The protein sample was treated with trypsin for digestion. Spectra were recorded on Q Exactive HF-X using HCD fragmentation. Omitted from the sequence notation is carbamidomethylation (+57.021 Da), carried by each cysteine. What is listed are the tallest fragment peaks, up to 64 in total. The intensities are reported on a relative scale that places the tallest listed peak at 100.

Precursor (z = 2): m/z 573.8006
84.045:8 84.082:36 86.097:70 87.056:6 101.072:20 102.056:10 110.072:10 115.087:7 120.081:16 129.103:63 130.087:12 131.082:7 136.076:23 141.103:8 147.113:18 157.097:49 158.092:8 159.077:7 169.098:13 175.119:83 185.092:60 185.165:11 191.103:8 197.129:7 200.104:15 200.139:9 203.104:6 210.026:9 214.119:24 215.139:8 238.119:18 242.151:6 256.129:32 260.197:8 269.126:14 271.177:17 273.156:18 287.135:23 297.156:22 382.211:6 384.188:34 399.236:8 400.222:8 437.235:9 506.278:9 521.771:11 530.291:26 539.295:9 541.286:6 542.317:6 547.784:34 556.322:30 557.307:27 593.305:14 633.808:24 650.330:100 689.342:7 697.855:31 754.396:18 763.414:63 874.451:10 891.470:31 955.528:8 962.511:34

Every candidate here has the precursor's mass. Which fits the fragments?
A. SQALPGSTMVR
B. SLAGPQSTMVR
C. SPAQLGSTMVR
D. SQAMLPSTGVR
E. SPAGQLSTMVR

C, sequence SPAQLGSTMVR. How many b and y ions match? 8 for A, 5 for B, 13 for C, 3 for D and 9 for E.

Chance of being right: 99%
Peak identities:
175.119 → y1
506.278 → y4
593.305 → y5
297.156 → y5^2
650.330 → y6
763.414 → y7
382.211 → y7^2
891.470 → y8
962.511 → y9
530.291 → y10^2
185.092 → b2
256.129 → b3
384.188 → b4
158.092 → y1-NH3
874.451 → y8-NH3
437.235 → y8-H2O^2
521.771 → y10-NH3^2
238.119 → b3-H2O
157.097 → a2
141.103 → internal-PA-CO
169.098 → internal-PA
200.104 → internal-AQ
242.151 → internal-QL
84.045 → Q-NH3 immonium
86.097 → L/I immonium
101.072 → Q immonium